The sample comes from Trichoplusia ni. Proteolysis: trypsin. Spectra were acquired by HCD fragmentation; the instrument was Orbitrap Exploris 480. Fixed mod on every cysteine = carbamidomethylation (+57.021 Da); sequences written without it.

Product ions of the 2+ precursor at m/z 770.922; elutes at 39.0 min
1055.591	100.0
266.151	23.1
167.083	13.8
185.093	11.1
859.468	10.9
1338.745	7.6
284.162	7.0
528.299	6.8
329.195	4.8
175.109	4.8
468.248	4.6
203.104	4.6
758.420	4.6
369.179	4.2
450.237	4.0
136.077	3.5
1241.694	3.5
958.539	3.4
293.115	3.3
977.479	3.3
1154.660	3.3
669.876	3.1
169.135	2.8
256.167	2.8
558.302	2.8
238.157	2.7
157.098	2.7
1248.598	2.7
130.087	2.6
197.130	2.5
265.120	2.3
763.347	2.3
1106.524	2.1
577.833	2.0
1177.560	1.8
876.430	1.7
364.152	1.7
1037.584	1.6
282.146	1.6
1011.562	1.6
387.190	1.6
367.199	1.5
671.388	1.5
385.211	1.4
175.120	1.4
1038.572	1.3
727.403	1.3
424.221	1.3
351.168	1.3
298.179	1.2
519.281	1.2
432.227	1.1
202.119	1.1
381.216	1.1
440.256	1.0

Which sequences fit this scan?
TTPSVPVTSLTQPGR (99%)

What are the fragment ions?
175.120 (y1) | 329.195 (y3) | 558.302 (y5) | 671.388 (y6) | 758.420 (y7) | 859.468 (y8) | 958.539 (y9) | 1055.591 (y10) | 528.299 (y10++) | 1154.660 (y11) | 577.833 (y11++) | 1241.694 (y12) | 1338.745 (y13) | 669.876 (y13++) | 203.104 (b2) | 387.190 (b4) | 1037.584 (y10-H2O) | 1038.572 (y10-NH3) | 185.093 (b2-H2O) | 282.146 (b3-H2O) | 369.179 (b4-H2O) | 468.248 (b5-H2O) | 175.109 (a2) | 169.135 (int. VP-CO) | 197.130 (int. VP) | 266.151 (int. PSV-H2O) | 284.162 (int. PSV) | 298.179 (int. PVT) | 381.216 (int. PSVP) | 385.211 (int. TPSV) | 440.256 (int. LTQP)